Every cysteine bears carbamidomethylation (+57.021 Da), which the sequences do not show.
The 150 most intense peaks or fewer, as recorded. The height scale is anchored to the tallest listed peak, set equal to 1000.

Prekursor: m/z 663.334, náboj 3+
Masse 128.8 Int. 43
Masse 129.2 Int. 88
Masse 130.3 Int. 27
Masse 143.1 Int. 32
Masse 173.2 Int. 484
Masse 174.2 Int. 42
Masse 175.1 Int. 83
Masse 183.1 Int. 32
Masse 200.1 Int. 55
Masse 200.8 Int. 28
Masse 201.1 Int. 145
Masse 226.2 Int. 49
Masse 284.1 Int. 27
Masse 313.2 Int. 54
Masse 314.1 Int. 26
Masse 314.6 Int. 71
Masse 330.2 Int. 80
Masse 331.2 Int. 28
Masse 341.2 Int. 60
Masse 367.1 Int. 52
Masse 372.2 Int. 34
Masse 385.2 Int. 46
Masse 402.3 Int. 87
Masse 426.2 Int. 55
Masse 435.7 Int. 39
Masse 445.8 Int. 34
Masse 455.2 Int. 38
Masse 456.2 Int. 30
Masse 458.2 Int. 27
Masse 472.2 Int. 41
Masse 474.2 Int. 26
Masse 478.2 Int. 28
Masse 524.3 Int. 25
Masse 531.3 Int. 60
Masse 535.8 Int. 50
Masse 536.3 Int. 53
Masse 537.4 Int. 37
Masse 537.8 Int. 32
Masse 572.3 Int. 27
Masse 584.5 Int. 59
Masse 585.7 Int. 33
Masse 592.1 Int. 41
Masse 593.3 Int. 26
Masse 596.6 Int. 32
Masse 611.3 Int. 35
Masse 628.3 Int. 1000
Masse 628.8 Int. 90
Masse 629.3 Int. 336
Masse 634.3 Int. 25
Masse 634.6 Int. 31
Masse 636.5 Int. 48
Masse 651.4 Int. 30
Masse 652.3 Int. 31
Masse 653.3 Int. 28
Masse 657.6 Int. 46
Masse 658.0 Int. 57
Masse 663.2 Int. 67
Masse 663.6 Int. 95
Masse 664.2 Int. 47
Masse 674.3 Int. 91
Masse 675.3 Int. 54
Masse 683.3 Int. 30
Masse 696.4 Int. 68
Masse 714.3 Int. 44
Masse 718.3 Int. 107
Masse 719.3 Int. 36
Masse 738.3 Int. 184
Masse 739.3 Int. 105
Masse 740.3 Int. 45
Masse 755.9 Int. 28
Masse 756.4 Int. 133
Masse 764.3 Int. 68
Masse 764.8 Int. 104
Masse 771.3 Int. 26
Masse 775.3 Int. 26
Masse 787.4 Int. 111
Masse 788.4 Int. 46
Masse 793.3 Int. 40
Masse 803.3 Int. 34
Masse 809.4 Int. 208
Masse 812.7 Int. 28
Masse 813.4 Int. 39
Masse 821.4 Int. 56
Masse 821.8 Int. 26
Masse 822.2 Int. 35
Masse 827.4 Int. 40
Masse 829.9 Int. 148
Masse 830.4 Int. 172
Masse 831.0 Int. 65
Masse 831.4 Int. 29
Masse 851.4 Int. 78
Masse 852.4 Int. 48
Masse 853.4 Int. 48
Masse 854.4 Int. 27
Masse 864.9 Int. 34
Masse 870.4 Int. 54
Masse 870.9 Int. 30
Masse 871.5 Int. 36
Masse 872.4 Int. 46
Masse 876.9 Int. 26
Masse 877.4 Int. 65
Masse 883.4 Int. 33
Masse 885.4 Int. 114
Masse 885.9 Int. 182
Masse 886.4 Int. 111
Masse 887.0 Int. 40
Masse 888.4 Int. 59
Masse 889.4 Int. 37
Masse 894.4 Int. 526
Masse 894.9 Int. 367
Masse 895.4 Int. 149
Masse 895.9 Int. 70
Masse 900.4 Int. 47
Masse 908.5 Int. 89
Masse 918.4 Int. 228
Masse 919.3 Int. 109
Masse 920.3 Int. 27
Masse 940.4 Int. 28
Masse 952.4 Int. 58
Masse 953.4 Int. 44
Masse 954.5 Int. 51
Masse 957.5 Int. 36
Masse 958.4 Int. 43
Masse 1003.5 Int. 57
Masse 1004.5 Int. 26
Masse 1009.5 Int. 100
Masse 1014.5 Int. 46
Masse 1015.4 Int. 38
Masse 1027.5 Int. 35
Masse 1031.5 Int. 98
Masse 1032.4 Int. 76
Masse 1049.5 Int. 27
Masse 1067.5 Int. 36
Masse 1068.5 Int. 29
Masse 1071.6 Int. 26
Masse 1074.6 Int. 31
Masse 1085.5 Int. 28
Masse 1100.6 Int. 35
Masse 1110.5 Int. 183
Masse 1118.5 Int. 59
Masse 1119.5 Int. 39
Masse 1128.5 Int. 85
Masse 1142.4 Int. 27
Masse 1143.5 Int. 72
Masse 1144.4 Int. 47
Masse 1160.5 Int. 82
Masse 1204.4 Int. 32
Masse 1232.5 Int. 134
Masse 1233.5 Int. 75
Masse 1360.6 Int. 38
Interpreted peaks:
- y1 +R, 175.1
- y3 +NI, 402.3
- y4 +E, 531.3
- y5 +P, 628.3
- y6 +K, 756.4
- y7 +N, 870.4
- y8 +S, 957.5
- y13^2, 764.8
- y14^2 +M, 830.4
- y15^2 +E, 894.4
- b2 +SI, 201.1
- b3 +E, 330.2
- b6 +MGR, 674.3
- b7 +E, 803.3
- b8 +D, 918.4
- b9 +L, 1031.5
- b10 +S, 1118.5
- b11 +N, 1232.5
- b12 +K, 1360.6
- y15-H2O^2, 885.4
- b2-H2O, 183.1
- a2, 173.2
- b8 iso1, 919.3
- b9 iso1, 1032.4
- b10 iso1, 1119.5
- b11 iso1, 1233.5
Proposed peptide: SIEMGREDLSNKPENIR
Probability: 99%
Share of listed intensity explained: 37%
Bond coverage: 13 of 16
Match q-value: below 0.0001
Observed mass: 1986.980 Da
Residues the ladder does not order: S1-I2, G5-R6, N15-I16

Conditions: Sampled organism(s): Trichodesmium erythraeum IMS101. Sample details: strain: IMS101. Proteins were digested with trypsin. Spectrometer: Orbitrap Fusion. Expect fragment mass errors of up to 0.5 m/z.